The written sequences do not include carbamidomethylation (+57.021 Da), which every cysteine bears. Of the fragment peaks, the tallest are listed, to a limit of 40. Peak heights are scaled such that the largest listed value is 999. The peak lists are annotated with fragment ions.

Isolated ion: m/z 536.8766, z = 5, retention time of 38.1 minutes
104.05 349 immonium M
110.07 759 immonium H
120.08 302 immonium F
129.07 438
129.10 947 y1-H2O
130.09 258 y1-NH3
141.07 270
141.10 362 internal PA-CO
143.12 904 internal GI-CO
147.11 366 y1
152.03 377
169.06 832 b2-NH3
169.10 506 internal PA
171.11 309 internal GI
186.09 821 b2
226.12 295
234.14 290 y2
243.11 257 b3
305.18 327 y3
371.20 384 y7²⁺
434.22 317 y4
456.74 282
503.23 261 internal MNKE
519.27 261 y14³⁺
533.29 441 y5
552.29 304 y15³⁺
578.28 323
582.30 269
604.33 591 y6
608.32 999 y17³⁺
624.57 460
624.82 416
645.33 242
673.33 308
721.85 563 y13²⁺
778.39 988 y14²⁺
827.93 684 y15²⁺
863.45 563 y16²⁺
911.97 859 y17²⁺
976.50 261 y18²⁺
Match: GQGIMNKEPAVIGRPDFEHAVEASK
Posterior probability: 99%
Modified residues: none; Error: +1.0 ppm; Matched intensity: 80%; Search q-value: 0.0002; Source protein: Nebulette (NEBL, O76041); Location: 200-224; Species: Homo sapiens; Measured neutral mass: 2679.347 Da; Order not fixed by the main ion series: G1-Q2, I4-K7, G13-E18

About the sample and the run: The biological material was derived from Homo sapiens. Conditions of this sample: material: right atrium biopsy; clinical group: mitral valve regurgitation; fraction: 11. Enzyme: trypsin. Instrument and fragmentation method: Q Exactive, HCD.